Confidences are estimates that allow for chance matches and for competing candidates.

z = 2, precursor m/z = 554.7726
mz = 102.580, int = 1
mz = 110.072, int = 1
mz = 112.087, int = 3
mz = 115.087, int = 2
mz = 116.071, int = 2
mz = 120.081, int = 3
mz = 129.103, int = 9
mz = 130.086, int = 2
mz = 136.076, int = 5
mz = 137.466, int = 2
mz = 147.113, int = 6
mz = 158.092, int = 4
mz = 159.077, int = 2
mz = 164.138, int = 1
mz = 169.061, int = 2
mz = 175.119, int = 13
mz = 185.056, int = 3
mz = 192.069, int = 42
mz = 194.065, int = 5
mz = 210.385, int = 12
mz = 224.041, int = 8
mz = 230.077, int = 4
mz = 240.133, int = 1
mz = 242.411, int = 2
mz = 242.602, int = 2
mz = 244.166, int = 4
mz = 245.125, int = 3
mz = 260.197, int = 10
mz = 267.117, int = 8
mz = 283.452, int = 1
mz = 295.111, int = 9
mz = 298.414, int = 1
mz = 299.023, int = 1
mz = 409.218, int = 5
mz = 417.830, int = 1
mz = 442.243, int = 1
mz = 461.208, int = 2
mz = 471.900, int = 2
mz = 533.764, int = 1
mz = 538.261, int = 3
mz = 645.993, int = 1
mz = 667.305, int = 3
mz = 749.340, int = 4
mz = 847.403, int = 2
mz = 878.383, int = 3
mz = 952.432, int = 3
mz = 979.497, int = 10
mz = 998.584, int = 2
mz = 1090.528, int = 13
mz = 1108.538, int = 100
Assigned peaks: y(1)+ (175.119) | y(3)+ (409.218) | y(4)+ (538.261) | y(5)+ (667.305) | y(8)+ (979.497) | b(4)+ (442.243) | b(7)+ (847.403) | y(1)-NH3+ (158.092) | y(2)-NH3+ (245.125) | b(2)-H2O+ (169.061) | a(2)+ (159.077) | p+ (1108.538) | imm R-NH3 (112.087) | imm F (120.081)
Likeliest peptide: EGVREEFSR, probability 99%
Mods: none; Elemental formula: C46H73N15O17; Monoisotopic mass: 1107.5309 Da; Precursor mass error: -0.2 ppm; Cleavages seen: 6 of 8; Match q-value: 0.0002; Protein match: Transcriptional repressor NrdR (nrdR, Q45549); Residues: 55-63; Species: Bacillus subtilis; Observed mass: 1107.531 Da

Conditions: The sample was taken from Bacillus subtilis subsp. subtilis str. 168. The sample: strain: 168. Peptides were produced with trypsin as the protease. Source instrument: Q Exactive.